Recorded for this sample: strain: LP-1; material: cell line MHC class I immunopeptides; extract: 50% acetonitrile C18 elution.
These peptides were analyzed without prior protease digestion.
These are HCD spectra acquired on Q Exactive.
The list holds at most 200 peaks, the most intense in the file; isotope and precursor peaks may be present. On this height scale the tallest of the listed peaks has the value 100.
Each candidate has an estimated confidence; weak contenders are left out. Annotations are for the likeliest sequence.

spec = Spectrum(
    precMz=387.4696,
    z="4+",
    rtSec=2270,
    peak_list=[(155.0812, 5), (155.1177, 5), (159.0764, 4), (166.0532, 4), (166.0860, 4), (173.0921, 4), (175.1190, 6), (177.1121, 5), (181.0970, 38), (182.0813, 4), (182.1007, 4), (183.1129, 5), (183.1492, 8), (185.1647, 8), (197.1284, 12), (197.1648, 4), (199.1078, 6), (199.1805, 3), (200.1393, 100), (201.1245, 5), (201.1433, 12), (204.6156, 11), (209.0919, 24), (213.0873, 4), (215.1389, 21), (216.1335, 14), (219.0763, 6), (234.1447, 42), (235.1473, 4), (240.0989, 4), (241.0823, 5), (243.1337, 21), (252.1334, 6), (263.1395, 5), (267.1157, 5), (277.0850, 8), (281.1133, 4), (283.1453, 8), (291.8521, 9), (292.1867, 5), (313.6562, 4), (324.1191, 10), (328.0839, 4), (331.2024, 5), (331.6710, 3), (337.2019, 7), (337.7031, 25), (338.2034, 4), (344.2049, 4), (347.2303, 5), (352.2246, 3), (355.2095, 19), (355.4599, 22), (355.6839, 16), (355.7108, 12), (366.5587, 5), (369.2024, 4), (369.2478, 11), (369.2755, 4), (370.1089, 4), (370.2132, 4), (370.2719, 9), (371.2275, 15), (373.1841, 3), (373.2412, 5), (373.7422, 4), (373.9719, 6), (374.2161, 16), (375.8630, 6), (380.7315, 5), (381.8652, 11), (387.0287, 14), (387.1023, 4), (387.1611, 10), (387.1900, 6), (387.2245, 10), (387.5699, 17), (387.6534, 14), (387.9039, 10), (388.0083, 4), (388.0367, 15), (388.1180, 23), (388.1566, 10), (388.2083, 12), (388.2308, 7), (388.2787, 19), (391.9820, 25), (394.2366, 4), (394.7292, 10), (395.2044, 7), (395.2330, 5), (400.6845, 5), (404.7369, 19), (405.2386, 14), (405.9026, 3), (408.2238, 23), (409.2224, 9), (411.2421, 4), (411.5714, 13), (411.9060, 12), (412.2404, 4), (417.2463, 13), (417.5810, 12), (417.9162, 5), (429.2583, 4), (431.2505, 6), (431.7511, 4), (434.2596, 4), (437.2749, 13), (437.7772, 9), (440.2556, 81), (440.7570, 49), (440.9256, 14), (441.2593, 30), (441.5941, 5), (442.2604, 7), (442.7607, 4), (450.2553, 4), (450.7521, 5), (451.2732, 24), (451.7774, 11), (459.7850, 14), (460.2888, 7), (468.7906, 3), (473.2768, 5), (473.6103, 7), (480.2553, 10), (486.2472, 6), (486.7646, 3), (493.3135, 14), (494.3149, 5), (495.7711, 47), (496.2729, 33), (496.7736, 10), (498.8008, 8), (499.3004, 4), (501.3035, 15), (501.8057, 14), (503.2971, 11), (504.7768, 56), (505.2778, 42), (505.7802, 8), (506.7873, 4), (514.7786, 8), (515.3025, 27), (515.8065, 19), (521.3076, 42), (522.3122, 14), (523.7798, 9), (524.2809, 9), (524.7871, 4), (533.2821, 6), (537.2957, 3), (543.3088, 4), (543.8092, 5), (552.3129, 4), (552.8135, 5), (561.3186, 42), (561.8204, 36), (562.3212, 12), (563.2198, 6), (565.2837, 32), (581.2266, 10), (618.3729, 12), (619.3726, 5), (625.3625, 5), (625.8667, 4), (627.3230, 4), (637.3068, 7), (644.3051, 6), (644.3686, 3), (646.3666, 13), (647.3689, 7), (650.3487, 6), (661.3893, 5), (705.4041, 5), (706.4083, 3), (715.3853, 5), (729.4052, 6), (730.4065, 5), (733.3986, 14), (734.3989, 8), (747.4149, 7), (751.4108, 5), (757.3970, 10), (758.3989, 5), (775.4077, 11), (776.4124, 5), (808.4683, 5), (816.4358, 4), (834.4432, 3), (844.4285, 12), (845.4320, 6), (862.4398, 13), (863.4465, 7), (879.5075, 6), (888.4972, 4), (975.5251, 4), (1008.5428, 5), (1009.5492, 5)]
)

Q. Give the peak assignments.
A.
199.1078 → a2
204.6156 → b4-H2O++
209.0919 → b2-H2O
216.1335 → y2-H2O
234.1447 → y2
235.1473 → y2 13C
331.2024 → y6++
347.2303 → y3
355.2095 → y13++++
355.4599 → y13++++ 13C
355.7108 → y13++++ 13C2
371.2275 → int. KIE
404.7369 → y7++
405.2386 → y7++ 13C
408.2238 → b4-H2O
417.2463 → y11+++
417.5810 → y11+++ 13C
417.9162 → y11+++ 13C2
431.2505 → y8-H2O++
431.7511 → y8-H2O++ 13C
434.2596 → y4
440.2556 → y8++
440.7570 → y8++ 13C
440.9256 → y12+++
441.2593 → y8++ 13C2
473.2768 → y13+++
473.6103 → y13+++ 13C
495.7711 → y9-H2O++
496.2729 → y9-H2O++ 13C
496.7736 → y9-H2O++ 13C2
504.7768 → y9++
505.2778 → y9++ 13C
505.7802 → y9++ 13C2
521.3076 → b5-H2O
522.3122 → b5-H2O 13C
552.3129 → y10-H2O++
552.8135 → y10-H2O++ 13C
561.3186 → y10++
561.8204 → y10++ 13C
562.3212 → y10++ 13C2
625.3625 → y11++
625.8667 → y11++ 13C
644.3686 → y6-NH3
650.3487 → b6-H2O
808.4683 → y7
879.5075 → y8
1008.5428 → y9
1009.5492 → y9 13C

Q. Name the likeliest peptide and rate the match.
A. EPAKIEAFRASLSK
Estimated confidence: firm